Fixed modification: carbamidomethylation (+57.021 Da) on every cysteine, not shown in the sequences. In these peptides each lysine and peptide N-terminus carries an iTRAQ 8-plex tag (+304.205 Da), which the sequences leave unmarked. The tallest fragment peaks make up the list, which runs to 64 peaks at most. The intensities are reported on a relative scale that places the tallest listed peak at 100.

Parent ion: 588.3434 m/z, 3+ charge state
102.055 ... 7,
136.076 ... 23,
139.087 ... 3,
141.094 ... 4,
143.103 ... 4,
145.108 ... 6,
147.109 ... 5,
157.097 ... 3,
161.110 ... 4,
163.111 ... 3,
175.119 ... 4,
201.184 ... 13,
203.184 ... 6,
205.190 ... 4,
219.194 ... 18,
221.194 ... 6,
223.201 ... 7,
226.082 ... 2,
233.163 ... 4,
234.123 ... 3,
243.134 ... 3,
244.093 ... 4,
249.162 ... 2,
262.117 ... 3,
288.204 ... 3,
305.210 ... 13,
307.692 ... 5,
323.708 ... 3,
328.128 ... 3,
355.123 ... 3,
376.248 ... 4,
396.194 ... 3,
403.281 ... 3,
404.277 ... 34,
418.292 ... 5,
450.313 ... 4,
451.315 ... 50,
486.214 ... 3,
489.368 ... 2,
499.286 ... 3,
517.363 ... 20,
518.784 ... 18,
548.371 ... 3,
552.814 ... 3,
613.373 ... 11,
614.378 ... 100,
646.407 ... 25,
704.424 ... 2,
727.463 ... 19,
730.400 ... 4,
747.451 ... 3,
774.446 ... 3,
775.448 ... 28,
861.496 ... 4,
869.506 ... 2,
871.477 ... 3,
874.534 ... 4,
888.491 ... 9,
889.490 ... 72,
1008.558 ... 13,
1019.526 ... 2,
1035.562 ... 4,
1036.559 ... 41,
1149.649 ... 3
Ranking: {"VLEENFIYK": "almost certain"}
Modifications: only the fixed ones | Matched intensity: 72% | Protein: 50S ribosomal protein L19, chloroplastic (PTTT1_LOCUS4701, A0A8J9SNI4) | Organism: Phaeodactylum tricornutum | Order taken from the database: none
Fragment ions: y1+ (451.315); y2+ (614.378); y2++ (307.692); y3+ (727.463); y4+ (874.534); b1+ (404.277); b2+ (517.363); b3+ (646.407); b4+ (775.448); b5+ (889.490); b6+ (1036.559); b7+ (1149.649); b5-H2O+ (871.477); b6-NH3+ (1019.526); a2+ (489.368); a4+ (747.451); a5+ (861.496); a6+ (1008.558); int. EN-H2O (226.082); int. NF-CO (234.123); int. LE (243.134); int. EN (244.093); int. NF (262.117); int. LEEN (486.214); immonium E (102.055); immonium Y (136.076); cleaved tag (305.210)

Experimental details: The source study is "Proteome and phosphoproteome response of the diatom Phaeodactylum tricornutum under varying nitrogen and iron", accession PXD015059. The material is from Phaeodactylum tricornutum. Sample details: material: cells. enzyme=trypsin. Run on LTQ Orbitrap Velos.